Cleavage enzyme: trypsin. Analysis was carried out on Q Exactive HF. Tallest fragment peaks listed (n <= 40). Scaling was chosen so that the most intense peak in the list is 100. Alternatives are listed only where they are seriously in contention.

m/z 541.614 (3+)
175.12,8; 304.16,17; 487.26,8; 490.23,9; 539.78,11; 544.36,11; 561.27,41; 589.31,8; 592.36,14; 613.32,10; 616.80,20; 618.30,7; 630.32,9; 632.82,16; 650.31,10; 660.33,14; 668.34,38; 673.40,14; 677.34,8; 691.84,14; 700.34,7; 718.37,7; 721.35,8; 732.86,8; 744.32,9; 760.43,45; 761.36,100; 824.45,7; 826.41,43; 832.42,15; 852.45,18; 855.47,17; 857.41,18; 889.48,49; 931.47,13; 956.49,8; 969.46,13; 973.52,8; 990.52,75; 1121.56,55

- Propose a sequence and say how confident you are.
  * LLM[Oxidation]QMTESELQKR: 0.90
* LLMQM[Oxidation]TESELQKR: 0.05

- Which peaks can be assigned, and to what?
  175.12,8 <y1>; 304.16,17 <?>; 487.26,8 <y8-NH3 2+>; 490.23,9 <?>; 539.78,11 <?>; 544.36,11 <y4>; 561.27,41 <?>; 589.31,8 <?>; 592.36,14 <?>; 613.32,10 <?>; 616.80,20 <y10-NH3 2+>; 618.30,7 <?>; 630.32,9 <?>; 632.82,16 <?>; 650.31,10 <?>; 660.33,14 <?>; 668.34,38 <?>; 673.40,14 <y5>; 677.34,8 <?>; 691.84,14 <?>; 700.34,7 <?>; 718.37,7 <?>; 721.35,8 <?>; 732.86,8 <?>; 744.32,9 <?>; 760.43,45 <y6>; 761.36,100 <?>; 824.45,7 <?>; 826.41,43 <?>; 832.42,15 <?>; 852.45,18 <?>; 855.47,17 <?>; 857.41,18 <?>; 889.48,49 <y7>; 931.47,13 <?>; 956.49,8 <?>; 969.46,13 <?>; 973.52,8 <?>; 990.52,75 <y8>; 1121.56,55 <y9>